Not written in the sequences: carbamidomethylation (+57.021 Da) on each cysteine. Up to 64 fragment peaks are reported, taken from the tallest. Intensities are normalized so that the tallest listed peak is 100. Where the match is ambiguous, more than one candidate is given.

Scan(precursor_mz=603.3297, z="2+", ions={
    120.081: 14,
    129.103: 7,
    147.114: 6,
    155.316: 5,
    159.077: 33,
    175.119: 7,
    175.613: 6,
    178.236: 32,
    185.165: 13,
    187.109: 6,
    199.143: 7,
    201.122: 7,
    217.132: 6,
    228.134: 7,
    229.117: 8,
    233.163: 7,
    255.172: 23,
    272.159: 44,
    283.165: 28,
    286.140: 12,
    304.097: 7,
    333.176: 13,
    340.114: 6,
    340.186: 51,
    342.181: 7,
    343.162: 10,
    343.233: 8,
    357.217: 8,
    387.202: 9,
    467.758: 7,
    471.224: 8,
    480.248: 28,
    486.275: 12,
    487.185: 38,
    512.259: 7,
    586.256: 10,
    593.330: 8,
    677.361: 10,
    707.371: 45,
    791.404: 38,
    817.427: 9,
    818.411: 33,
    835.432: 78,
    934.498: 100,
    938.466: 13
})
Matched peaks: [(120.081, "Imm-F"), (129.103, "y1-H2O"), (147.114, "y1"), (159.077, "b2"), (228.134, "internal VQ"), (272.159, "b3"), (333.176, "y3"), (467.758, "y8²⁺"), (480.248, "y4"), (593.330, "y5"), (707.371, "y6"), (817.427, "y7-H2O"), (818.411, "y7-NH3"), (835.432, "y7"), (934.498, "y8")]
Best hit: TGLVQNIFGEK
Reliability: 0.99
Runners-up: -
Share of listed intensity explained: 51%
Cleavages seen: 8 of 10
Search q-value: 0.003
Protein match: Ankyrin-1-like isoform X1 (LOC113497879, A0A7E5VYS0)
Position in protein: 1891-1901
Species: Trichoplusia ni
Termini: one end was not made by the enzyme

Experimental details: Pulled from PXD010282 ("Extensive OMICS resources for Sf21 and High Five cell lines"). Species listed for the study: Spodoptera frugiperda and Trichoplusia ni. Conditions of this sample: strain: High Five; material: cells; extract: tryptic peptides, high pH reversed-phase prefractionated; method: MaxQuant Andromeda peak list, HCD FTMS. The digestion used trypsin. Charge deconvolution was applied to those fragments whose charge was readable.